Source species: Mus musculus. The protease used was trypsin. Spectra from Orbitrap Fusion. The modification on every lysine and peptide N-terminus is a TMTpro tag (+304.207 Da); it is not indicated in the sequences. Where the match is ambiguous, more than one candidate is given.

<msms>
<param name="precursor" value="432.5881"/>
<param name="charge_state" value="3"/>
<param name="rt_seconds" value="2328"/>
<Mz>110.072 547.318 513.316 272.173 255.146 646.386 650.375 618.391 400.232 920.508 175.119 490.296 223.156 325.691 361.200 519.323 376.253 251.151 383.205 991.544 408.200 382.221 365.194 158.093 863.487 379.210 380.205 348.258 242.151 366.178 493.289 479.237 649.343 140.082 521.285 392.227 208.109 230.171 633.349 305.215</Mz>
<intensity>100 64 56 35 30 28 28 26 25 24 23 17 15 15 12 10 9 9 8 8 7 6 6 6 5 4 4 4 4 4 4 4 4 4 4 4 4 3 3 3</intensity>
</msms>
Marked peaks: 175.119 -> y1; 272.173 -> y2; 400.232 -> y3; 513.316 -> y4; 650.375 -> y5; 325.691 -> y5^2+; 863.487 -> y8; 920.508 -> y9; 376.253 -> b1; 490.296 -> b3; 547.318 -> b4; 646.386 -> b5; 392.227 -> b6^2+; 158.093 -> y1-17; 255.146 -> y2-17; 382.221 -> y3-18; 383.205 -> y3-17; 633.349 -> y5-17; 348.258 -> a1; 519.323 -> a4; 618.391 -> a5; 223.156 -> internal-HI-28; 242.151 -> internal-IQ; 251.151 -> internal-HI; 379.210 -> internal-HIQ; 110.072 -> H immonium; 305.215 -> whole tag
Proposed peptides:
1. AGGGVHIQPR (confidence 0.99)
Modified residues: only the fixed ones
Molecular formula: C50[13C]7H95N17[15N]2O15
Calculated mass: 1294.7431 Da
Precursor mass error: -0.5 ppm
Intensity explained: 89%
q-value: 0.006
Source protein: NADH dehydrogenase [ubiquinone] 1 beta subcomplex subunit 2, mitochondrial (Ndufb2, Q9CPU2)
Species: Mus musculus
Precursor neutral mass: 1294.742 Da
Stretches of unproven order: none